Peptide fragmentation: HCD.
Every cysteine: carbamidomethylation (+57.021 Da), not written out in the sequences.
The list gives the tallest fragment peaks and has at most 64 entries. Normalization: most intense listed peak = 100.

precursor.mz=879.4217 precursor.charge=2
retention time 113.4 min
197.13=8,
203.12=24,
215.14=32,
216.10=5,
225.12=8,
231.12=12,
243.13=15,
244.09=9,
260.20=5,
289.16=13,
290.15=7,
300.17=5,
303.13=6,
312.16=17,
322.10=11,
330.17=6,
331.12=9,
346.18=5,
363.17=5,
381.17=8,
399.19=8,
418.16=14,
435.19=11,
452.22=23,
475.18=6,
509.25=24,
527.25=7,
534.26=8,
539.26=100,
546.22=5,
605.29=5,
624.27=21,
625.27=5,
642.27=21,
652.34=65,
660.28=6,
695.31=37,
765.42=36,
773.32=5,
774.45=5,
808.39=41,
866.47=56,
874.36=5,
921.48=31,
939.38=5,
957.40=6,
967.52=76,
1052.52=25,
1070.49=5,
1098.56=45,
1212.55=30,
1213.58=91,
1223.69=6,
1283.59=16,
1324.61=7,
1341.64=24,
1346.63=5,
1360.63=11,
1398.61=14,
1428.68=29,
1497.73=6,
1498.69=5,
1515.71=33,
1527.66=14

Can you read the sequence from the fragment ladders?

The precursor's neutral mass is 1756.829 Da, given m/z 879.4217 and charge 2+.

y ions: C-terminus first, starting mass water plus a proton (19.018):
y2 289.16: +270.14 = a gap (could be N + R, in either order)
y3 452.22: +163.06 = Y
y4 539.26: +87.04 = S
y5 652.34: +113.08 = L/I
y6 765.42: +113.08 = L/I
y7 866.47: +101.05 = T
y8 967.52: +101.05 = T
y9 1098.56: +131.04 = M
y10 1213.58: +115.02 = D
y11 1341.64: +128.06 = Q
y12 1428.68: +87.04 = S
y13 1515.71: +87.03 = S
Last y -> MH+ (whole peptide): 242.13 = a gap (could be E + L/I, or K + N, in either order)

b fragments, read from the N-terminus, starting with one proton (1.007):
b2 243.13: +242.12 = a gap (could be E + L/I, or K + N, in either order)
b3 330.17: +87.04 = S
b? 660.28: +330.11 = a stretch of undetermined residues

Together the steps give {242.12}SSQDMTTLLSY{270.14}, with each open stretch written as its mass. Any L could be I.

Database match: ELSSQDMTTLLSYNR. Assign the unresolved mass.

EL weighs 242.127, for the gap of 242.12.
NR weighs 270.144, for the gap of 270.14.
Whole peptide: calculated 1756.830 Da, measured 1756.829.

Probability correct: 0.99
Ions assigned: y4 (539.26); y10 (1213.58); y8 (967.52); y5 (652.34); y7 (866.47); y9 (1098.56); y6 (765.42); y13 (1515.71); a2 (215.14); y12 (1428.68); y11 (1341.64); y3 (452.22); b6-H2O (642.27); b3-H2O (312.16); b2 (243.13); SSQD internal (418.16); y2 (289.16); SQD internal (331.12); QD internal (244.09); b2-H2O (225.12); b4-H2O (399.19); y11-NH3 (1324.61); b5-H2O (527.25); b6 (660.28); b3 (330.17); SSQ internal (303.13); SQ internal (216.10); b7-H2O (773.32); b8-H2O (874.36); y13-NH3 (1498.69)